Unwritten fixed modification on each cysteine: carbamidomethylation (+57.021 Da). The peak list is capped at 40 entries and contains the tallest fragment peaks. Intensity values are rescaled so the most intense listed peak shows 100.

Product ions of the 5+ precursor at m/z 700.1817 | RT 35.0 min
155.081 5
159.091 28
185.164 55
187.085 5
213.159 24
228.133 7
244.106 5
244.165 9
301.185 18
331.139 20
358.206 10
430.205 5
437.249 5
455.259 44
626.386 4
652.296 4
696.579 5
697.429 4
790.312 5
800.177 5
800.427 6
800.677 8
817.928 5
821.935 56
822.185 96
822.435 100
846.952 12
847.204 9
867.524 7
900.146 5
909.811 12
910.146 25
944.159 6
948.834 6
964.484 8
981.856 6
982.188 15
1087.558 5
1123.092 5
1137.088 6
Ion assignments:
y3 +PGK: 301.185
y4 +G: 358.206
y5 +P: 455.259
y5^2+: 228.133
y25^3+: 909.811
b2 +LV: 213.159
b25^3+: 948.834
b26^3+ +V: 981.856
a2: 185.164
p-H2O^5+: 696.579
int. SGW: 331.139
int. VSGW: 430.205
immonium W: 159.091
y25^3+ 13C: 910.146
b26^3+ 13C: 982.188
Best candidate: LVSGWVKPIIIGRHAYGDQYRATDFVVPGPGK (fairly high)
Chemical formula: C163H250N44O42; Monoisotopic mass: 3495.8779 Da; Mass error: -1.7 ppm; Explained intensity: 42%; Order taken from the database: L1-V2, S3-K7, P8-F25, P30-K32

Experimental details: Proteins were subjected to digestion with trypsin. The experiment used HCD for fragmentation.